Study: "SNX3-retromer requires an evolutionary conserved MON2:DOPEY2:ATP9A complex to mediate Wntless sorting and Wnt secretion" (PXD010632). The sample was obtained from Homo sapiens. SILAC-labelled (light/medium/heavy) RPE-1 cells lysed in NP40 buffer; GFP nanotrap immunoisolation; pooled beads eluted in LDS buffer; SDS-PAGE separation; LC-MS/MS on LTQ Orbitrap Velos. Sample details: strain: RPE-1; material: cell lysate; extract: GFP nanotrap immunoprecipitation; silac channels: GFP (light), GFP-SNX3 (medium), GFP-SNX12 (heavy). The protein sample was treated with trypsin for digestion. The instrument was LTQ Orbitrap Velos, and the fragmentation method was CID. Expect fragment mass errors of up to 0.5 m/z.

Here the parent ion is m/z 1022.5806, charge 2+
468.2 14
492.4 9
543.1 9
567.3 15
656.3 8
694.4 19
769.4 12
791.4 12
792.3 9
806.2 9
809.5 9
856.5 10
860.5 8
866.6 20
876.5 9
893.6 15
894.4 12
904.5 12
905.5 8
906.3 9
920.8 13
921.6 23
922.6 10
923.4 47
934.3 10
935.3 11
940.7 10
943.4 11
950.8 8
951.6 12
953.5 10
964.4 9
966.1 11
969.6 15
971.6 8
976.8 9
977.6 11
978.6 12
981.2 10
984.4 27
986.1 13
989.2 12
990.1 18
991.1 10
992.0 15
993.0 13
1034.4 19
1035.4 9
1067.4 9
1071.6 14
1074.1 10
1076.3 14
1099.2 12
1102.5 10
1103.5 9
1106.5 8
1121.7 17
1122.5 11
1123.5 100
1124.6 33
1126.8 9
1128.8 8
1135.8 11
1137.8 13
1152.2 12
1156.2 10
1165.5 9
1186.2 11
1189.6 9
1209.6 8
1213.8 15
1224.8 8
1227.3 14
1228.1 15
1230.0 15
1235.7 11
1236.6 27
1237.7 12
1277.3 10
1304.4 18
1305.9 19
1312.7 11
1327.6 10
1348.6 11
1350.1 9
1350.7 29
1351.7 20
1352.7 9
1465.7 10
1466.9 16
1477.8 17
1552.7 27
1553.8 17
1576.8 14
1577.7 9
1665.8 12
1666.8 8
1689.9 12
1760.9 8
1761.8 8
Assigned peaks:
y4 468.2
y5 567.3
y7 809.5
y8 866.6
y9 923.4
y11 1123.5
y12 1236.6
y13 1350.7
y14 1465.7
y15 1552.7
y16 1665.8
b4 492.4
b6 694.4
b8 921.6
b9 1034.4
b10 1121.7
b12 1235.7
b13 1348.6
b14 1477.8
b15 1576.8
b16 1689.9
b17 1760.9
b8-NH3 904.5
b7-NH3 or y7-H2O 791.4
b8-NH3 M+1 905.5
b8 M+1 922.6
b9 M+1 1035.4
b10 M+1 1122.5
y11 M+1 1124.6
y12 M+1 1237.7
y13 M+1 1351.7
y15 M+1 1553.8
b15 M+1 1577.7
y16 M+1 1666.8
b17 M+1 1761.8
Likeliest peptide: K[+8.0142]LELSDNIISGGLEVLAEK[+8.0142], probability 0.99
Mods: a heavy SILAC label on K1 and a heavy SILAC label on K19; Formula: C77[13C]12H154N18[15N]4O31; Bond coverage: 15 of 18; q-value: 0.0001; Source protein: Acidic leucine-rich nuclear phosphoprotein 32 family member E (ANP32E, Q9BTT0); Protein positions: 68-86; Organism: Homo sapiens; Observed mass: 2043.147 Da